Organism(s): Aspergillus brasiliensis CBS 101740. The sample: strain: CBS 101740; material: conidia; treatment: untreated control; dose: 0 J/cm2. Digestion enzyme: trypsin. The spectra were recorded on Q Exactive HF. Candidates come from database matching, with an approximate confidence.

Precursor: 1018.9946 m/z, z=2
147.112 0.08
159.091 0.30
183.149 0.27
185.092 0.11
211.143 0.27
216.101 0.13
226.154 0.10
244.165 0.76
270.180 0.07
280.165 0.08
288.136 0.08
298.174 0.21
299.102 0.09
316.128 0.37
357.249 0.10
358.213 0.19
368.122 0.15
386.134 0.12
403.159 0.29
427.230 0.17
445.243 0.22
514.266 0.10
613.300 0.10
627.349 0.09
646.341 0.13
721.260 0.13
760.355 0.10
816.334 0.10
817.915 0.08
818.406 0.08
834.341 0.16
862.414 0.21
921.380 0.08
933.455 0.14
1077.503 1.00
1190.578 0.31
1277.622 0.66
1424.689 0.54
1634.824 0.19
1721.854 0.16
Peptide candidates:
#1 WESPIFSIGSASESSDIPK [firm, 99%]
Modified residues: none
Molecular formula: C91H137N21O32
Mass error: +0.4 ppm
Share of listed intensity explained: 82%
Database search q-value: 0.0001
From protein: Uncharacterized protein (ASPBRDRAFT_119451, A0A1L9USW0)
Protein positions: 763-781
Species: Aspergillus brasiliensis
Neutral mass: 2035.975 Da
Matched peaks: 147.112 [y1], 244.165 [y2], 357.249 [y3], 646.341 [y6], 862.414 [y8], 933.455 [y9], 1077.503 [y11], 1190.578 [y12], 1277.622 [y13], 1424.689 [y14], 1634.824 [y16], 817.915 [y16^2+], 1721.854 [y17], 316.128 [b2], 403.159 [b3], 613.300 [b5], 226.154 [y2-H2O], 288.136 [a2], 183.149 [int. PI-CO], 185.092 [int. SP], 211.143 [int. PI], 280.165 [int. SPI-H2O], 298.174 [int. SPI], 358.213 [int. PIF], 445.243 [int. SPIF], 159.091 [immonium W]